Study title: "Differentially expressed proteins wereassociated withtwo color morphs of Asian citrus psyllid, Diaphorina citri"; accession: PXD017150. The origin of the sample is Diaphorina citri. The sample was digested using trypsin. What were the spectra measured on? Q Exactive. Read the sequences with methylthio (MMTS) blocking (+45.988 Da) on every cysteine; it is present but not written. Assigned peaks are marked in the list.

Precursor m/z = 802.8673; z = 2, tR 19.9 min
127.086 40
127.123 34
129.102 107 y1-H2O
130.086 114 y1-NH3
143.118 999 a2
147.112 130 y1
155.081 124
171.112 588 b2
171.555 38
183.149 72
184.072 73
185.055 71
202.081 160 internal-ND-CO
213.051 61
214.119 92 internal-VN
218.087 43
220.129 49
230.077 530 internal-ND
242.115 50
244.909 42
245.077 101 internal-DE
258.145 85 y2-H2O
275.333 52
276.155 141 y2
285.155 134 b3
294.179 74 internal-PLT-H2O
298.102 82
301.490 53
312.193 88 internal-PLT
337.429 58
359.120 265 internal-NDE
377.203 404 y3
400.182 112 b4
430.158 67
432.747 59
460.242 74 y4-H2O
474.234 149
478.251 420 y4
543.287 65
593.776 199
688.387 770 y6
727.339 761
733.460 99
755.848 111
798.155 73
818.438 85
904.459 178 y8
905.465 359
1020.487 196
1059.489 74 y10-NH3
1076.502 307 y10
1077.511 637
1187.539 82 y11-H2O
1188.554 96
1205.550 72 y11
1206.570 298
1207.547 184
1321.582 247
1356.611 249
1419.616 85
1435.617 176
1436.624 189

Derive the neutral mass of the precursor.
1603.720 Da, found by subtracting 1.00728 from the m/z and multiplying the difference by 2.

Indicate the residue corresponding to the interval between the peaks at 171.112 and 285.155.
Measured gap 114.043 versus residue mass 114.043: a match to asparagine (N).

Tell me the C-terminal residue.
Lysine, i.e. K.

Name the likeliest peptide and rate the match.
{"AVNDEGDSEPLTTEK": "very high, 99%"}

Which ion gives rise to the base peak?
m/z 143.118 is assigned as a2, that is, the first 2 residues (AV), charge 1+, minus CO.

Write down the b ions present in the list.
b2, b3 and b4.